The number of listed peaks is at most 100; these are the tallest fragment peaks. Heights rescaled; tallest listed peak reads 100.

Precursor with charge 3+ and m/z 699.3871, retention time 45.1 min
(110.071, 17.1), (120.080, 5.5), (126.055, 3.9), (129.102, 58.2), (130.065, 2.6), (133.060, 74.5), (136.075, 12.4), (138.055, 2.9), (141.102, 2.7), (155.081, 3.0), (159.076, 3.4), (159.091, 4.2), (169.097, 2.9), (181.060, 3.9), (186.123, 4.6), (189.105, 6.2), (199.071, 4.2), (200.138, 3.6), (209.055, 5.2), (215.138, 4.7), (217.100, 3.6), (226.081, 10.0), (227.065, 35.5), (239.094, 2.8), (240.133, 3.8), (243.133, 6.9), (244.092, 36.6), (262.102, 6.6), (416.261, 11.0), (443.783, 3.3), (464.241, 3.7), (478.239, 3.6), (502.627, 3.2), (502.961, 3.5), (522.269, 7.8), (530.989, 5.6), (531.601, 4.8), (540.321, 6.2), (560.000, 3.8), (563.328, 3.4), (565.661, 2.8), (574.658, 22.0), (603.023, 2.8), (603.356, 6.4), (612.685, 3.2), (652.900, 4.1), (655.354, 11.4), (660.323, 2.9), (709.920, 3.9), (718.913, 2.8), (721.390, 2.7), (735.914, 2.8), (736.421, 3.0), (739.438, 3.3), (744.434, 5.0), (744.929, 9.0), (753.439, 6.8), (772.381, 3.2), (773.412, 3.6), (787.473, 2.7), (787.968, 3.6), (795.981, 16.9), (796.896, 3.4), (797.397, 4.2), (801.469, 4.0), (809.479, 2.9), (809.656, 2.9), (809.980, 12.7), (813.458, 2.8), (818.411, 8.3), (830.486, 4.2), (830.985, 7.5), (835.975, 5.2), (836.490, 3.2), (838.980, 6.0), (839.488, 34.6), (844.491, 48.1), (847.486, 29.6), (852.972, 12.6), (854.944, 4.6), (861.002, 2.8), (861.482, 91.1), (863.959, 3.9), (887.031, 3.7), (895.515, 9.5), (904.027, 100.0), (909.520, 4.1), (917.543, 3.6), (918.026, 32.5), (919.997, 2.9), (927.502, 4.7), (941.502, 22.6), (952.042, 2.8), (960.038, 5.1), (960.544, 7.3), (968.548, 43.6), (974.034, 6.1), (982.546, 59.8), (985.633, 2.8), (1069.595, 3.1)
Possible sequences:
1) GGKKLRVFVYRNSLCIEN (prob. 99%)
Modifications: none
Chemical formula: C93H154N28O25S
Theoretical neutral mass: 2095.1361 Da
Matched intensity: 36%
Residues whose order the peaks leave open: G1-K3, L5-F8, Y10-R11
Marked peaks: {"133.060": "y(1)", "262.102": "y(2)", "927.502": "y(15)++", "186.123": "b(4)++", "443.783": "b(8)++", "985.633": "b(9)", "652.900": "b(11)++", "709.920": "b(12)++", "753.439": "b(13)++", "809.980": "b(14)++", "861.482": "b(15)++", "918.026": "b(16)++", "982.546": "b(17)++", "244.092": "y(2)-H2O", "854.944": "y(14)-NH3++", "744.434": "b(13)-H2O++", "744.929": "b(13)-NH3++", "801.469": "b(14)-NH3++", "852.972": "b(15)-NH3++", "974.034": "b(17)-NH3++", "120.080": "immonium F", "136.075": "immonium Y"}

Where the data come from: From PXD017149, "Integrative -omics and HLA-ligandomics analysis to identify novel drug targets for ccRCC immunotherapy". Source species: Homo sapiens. Experimental condition: material: tumor tissue; clinical group: clear cell renal cell carcinoma; extract: HLA class II peptides (Tü39 and L243 immunoprecipitation). Sample preparation did not include digestion with a protease. Mass spectrometer: LTQ Orbitrap. Fragmentation method: HCD.